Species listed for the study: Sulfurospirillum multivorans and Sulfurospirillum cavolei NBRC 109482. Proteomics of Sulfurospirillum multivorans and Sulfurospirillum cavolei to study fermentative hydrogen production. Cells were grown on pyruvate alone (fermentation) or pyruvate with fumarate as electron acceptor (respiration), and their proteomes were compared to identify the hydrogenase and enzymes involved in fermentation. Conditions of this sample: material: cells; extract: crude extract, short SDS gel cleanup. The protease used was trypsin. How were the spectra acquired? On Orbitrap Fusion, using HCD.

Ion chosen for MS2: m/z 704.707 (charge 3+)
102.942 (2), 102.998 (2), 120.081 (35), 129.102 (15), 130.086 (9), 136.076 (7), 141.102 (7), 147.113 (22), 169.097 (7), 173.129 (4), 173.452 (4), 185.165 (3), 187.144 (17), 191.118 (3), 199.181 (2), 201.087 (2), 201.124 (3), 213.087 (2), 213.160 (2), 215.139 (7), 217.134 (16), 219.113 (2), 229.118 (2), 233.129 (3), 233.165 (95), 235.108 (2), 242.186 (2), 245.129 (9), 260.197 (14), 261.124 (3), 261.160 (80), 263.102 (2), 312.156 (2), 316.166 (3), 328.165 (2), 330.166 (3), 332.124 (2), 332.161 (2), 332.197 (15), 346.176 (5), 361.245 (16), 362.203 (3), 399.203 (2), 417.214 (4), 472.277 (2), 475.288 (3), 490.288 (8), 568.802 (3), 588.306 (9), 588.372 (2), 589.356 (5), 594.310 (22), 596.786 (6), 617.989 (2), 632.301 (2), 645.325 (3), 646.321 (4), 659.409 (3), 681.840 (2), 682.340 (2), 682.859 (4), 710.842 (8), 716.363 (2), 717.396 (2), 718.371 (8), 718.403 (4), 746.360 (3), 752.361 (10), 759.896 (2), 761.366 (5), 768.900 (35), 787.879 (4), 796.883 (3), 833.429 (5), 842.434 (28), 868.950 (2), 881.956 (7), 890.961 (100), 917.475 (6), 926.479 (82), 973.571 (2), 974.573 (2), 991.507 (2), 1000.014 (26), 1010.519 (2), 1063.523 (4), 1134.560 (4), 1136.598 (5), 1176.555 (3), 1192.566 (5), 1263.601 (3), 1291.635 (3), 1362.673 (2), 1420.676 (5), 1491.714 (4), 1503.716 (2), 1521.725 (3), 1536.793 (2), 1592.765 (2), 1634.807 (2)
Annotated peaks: {"147.113": "y1", "260.197": "y2", "361.245": "y3", "490.288": "y4", "589.356": "y5", "718.403": "y6", "833.429": "y7", "417.214": "y7²⁺", "1136.598": "y9", "568.802": "y9²⁺", "682.859": "y11²⁺", "718.371": "y12²⁺", "1536.793": "y13", "768.900": "y13²⁺", "842.434": "y14²⁺", "890.961": "y15²⁺", "594.310": "y15³⁺", "926.479": "y16²⁺", "617.989": "y16³⁺", "1000.014": "y17²⁺", "261.160": "b2", "332.197": "b3", "129.102": "y1-H2O", "130.086": "y1-NH3", "242.186": "y2-H2O", "472.277": "y4-H2O", "759.896": "y13-H2O²⁺", "881.956": "y15-H2O²⁺", "917.475": "y16-H2O²⁺", "991.507": "y17-NH3²⁺", "233.165": "a2", "141.102": "int(AP-CO)", "169.097": "int(AP)", "187.144": "int(TL-CO)", "191.118": "int(FA-CO)", "201.124": "int(LD-CO)", "215.139": "int(TL)", "217.134": "int(PF-CO)", "219.113": "int(FA)", "229.118": "int(LD)", "235.108": "int(FD-CO)", "245.129": "int(PF)", "263.102": "int(FD)", "312.156": "int(VET-H2O)", "316.166": "int(FAP)", "328.165": "int(PFT-H2O)", "330.166": "int(VET)", "346.176": "int(PFT)", "645.325": "int(PFTALD)", "120.081": "Imm-F"}
Potential peptides:
1) IFAPFTALDRFDEVETLK	0.99
Modifications: none | Monoisotopic mass: 2111.0939 Da | Cleavages seen: 15 of 17 | Protein: Triosephosphate isomerase (tpiA, A0AA86AKE0) | Protein positions: 38-55 | Order not shown by the fragments: L8-D9, R10-F11